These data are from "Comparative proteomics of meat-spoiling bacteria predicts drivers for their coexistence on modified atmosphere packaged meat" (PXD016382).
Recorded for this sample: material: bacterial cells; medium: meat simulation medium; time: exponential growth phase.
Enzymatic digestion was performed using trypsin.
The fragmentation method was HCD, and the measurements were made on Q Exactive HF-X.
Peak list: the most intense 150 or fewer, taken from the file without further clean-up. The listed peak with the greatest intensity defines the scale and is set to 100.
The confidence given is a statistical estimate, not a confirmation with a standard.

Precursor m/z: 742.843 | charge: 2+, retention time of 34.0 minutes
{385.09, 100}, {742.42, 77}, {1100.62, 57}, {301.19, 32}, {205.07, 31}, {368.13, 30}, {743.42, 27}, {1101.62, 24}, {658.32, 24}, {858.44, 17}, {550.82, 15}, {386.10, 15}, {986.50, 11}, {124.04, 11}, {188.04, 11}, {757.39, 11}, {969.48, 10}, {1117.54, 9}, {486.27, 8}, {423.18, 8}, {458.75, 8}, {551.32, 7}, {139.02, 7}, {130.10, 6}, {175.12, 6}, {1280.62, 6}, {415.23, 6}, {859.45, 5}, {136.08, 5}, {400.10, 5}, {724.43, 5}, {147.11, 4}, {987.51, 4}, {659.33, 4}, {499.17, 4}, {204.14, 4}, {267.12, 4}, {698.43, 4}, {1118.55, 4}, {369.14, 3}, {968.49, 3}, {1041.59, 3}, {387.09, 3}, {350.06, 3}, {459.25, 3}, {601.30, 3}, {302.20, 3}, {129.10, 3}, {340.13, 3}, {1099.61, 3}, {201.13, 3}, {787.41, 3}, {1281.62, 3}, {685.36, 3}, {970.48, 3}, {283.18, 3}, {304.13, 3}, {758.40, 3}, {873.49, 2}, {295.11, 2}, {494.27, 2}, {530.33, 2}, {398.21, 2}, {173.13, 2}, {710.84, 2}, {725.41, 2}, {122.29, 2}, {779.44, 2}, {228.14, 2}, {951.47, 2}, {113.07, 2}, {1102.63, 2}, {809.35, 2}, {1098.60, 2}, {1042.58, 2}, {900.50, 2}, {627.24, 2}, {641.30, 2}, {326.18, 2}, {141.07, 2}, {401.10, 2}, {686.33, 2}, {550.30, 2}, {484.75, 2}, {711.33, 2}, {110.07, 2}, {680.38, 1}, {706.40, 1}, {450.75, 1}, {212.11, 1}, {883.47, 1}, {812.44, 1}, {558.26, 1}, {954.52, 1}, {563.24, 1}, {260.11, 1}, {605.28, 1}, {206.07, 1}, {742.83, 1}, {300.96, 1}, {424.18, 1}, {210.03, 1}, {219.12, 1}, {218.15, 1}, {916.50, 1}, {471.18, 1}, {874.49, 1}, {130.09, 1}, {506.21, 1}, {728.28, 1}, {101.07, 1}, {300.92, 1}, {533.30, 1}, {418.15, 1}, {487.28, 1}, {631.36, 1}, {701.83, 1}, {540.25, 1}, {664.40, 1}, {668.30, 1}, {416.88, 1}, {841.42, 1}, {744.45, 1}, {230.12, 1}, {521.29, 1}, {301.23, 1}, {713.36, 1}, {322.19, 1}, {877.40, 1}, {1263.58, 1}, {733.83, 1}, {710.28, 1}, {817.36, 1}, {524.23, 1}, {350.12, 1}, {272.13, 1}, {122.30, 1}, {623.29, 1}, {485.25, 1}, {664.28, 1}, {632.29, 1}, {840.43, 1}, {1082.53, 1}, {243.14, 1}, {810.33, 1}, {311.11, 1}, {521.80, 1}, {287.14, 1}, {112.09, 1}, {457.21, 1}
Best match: GM[Oxidation]YMQTVGDANPGK
ID confidence: probable
Formula: C61H97N17O22S2
Calculated mass: 1483.6436 Da
Bond coverage: 12 of 13
Peaks accounted for:
y3	301.19
b2	205.07
b3	368.13
y7	658.32
y9	858.44
y10	986.50
y8	757.39
y10-NH3	969.48
y11	1117.54
y5	486.27
internal YMQ	423.18
y12	1280.62
y4	415.23
y9 isotope	859.45
Y immonium	136.08
y1	147.11
y10 isotope	987.51
b4	499.17
y2	204.14
y11 isotope	1118.55
b3 isotope	369.14
y10-H2O	968.49
y6	601.30
y3 isotope	302.20
y1-H2O	129.10
a3	340.13
y12 isotope	1281.62
y10-NH3 isotope	970.48
y3-H2O	283.18
b3-CH4SO	304.13
y8 isotope	758.40
y4-NH3	398.21
p-CH4SO^2	710.84
b7-H2O	809.35
b5	627.24
y7-NH3	641.30
b2-CH4SO	141.07
y10-H2O^2	484.75
p-CH4SO^2 isotope	711.33
b5-CH4SO	563.24
b2 isotope	206.07
p^2	742.83
internal YMQ isotope	424.18
a4	471.18
y1-NH3	130.09
b6	728.28
Q immonium	101.07
y5 isotope	487.28
y9-NH3	841.42
y12-NH3	1263.58
p-H2O^2	733.83
b6-H2O	710.28
internal YMQT	524.23
b3-H2O	350.12
internal VGD	272.13
y12-NH3^2	632.29
y9-H2O	840.43